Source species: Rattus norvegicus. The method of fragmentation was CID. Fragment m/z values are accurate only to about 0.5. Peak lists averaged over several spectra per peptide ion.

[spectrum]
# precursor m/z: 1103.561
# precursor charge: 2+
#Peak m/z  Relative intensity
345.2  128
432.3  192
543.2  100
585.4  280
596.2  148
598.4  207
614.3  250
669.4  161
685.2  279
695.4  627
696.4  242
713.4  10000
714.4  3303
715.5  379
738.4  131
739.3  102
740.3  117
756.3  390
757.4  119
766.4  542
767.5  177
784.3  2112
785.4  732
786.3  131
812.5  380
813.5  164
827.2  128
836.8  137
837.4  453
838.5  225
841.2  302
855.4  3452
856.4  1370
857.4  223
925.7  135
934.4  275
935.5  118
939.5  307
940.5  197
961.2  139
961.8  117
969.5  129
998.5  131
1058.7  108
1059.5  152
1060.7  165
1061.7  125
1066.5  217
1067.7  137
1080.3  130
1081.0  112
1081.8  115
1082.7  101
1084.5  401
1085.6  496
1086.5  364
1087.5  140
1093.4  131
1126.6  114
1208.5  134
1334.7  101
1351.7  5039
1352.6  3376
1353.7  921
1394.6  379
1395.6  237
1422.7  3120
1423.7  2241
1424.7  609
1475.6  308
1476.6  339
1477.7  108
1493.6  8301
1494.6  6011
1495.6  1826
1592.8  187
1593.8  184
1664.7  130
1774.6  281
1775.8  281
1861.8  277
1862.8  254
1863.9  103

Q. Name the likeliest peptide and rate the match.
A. DAVAGEAVAAPQQWVPPSSPTK [high, 99%]

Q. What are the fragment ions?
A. 598.4 (y6-H2O), 614.3 (b7), 685.2 (a8), 713.4 (y7 or b8), 756.3 (a9), 766.4 (b9-H2O), 767.5 (b9-H2O+i), 784.3 (b9), 785.4 (b9+i), 812.5 (y8), 813.5 (y8+i), 837.4 (b10-H2O), 838.5 (b10-H2O+i), 855.4 (b10), 856.4 (b10+i), 934.4 (b11-H2O), 935.5 (b11-H2O+i), 1351.7 (y12), 1352.6 (y12+i), 1394.6 (b14), 1395.6 (b14+i), 1422.7 (y13), 1423.7 (y13+i), 1493.6 (y14), 1494.6 (y14+i), 1861.8 (b19), 1862.8 (b19+i)

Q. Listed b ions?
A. b7, b9, b10, b14 and b19.

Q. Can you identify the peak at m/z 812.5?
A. The identity of the m/z 812.5 peak is y8: the last 8 residues (VPPSSPTK), charge 1+.